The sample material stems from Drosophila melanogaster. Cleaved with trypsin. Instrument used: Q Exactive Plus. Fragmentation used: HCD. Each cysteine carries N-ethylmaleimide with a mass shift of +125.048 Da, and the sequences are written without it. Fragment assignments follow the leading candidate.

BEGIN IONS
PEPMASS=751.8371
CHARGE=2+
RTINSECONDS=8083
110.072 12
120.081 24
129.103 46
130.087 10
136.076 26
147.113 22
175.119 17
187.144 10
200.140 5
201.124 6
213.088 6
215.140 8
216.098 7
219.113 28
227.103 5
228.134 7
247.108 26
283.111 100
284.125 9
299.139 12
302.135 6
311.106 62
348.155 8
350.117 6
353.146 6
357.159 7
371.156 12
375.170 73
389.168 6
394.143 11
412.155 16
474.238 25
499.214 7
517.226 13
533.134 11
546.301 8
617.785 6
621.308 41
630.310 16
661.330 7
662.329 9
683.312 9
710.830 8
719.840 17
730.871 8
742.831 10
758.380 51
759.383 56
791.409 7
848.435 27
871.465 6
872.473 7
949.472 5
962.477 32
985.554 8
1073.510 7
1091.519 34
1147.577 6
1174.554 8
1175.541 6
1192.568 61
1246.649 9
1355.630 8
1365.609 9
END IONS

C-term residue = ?
The residue is lysine (K).

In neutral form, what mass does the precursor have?
1501.660 Da, found by subtracting 1.00728 from the m/z and multiplying the difference by 2.

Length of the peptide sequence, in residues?
12 residues in total.

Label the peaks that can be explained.
y1 +K at 147.11 | y2 +C at 375.17 | y3 +V at 474.24 | y4 +F at 621.31 | y6 +GI at 791.41 | y7 +G at 848.44 | y8 +N at 962.48 | y9 +E at 1091.52 | y10 +T at 1192.57 | y11 +Y at 1355.63 | b2 +M(ox)Y at 311.11 | b3 +T at 412.16 | y1-18 at 129.10 | y1-17 at 130.09 | y2-18 at 357.16 | y9-18 at 1073.51 | y10-18 at 1174.55 | y10-17 at 1175.54 | b2-64 at 247.11 | b3-64 at 348.16 | b3-18 at 394.14 | a2 at 283.11 | prec-64^2+ at 719.84 | prec-18^2+ at 742.83 | int. GGI at 228.13 | imm. F at 120.08 | imm. Y at 136.08

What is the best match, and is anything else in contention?
M(ox)YTENGGIFVCK
Estimated probability: 99%

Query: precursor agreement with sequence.
That is an error of +1.0 ppm, since the calculated m/z is 751.8363.

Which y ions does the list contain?
y1, y2, y3, y4, y6, y7, y8, y9, y10 and y11.